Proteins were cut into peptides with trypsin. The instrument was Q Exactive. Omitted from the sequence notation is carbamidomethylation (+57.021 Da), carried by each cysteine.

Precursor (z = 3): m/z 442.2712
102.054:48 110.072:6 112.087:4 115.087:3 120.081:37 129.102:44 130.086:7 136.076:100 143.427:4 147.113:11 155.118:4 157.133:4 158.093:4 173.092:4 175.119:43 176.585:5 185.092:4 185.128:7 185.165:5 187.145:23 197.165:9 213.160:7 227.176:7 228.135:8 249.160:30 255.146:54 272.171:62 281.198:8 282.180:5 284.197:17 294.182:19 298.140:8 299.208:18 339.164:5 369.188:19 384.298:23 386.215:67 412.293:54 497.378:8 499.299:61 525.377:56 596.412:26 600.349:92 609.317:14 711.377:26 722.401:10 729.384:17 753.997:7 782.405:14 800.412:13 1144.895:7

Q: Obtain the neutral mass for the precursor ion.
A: (m/z − 1.00728) × 3 = 1323.792 Da.

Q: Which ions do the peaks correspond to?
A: y1 +R = 175.119 | y2 +P = 272.171 | y3 +N = 386.215 | y4 +L = 499.299 | y5 +T = 600.349 | y6 +E = 729.384 | b3 +KGL = 299.208 | b4 +L = 412.293 | b5 +L = 525.377 | b6 +A = 596.412 | y1-NH3 = 158.093 | y2-NH3 = 255.146 | y3-NH3 = 369.188 | y6-H2O = 711.377 | b3-H2O = 281.198 | b3-NH3 = 282.180 | a4 = 384.298 | a5 = 497.378 | int(LA-CO) = 157.133 | int(LA) = 185.128 | int(LL) = 227.176 | int(LN) = 228.135 | int(GLL) = 284.197 | E immonium = 102.054 | R-NH3 immonium = 112.087

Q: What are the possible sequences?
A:
1. KGLLLAETLNPR | 99%

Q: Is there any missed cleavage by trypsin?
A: After K1; 1 in total.

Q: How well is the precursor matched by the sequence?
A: The theoretical m/z is 442.2698, which gives an error of +3.3 ppm.

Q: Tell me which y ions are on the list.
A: y1, y2, y3, y4, y5 and y6.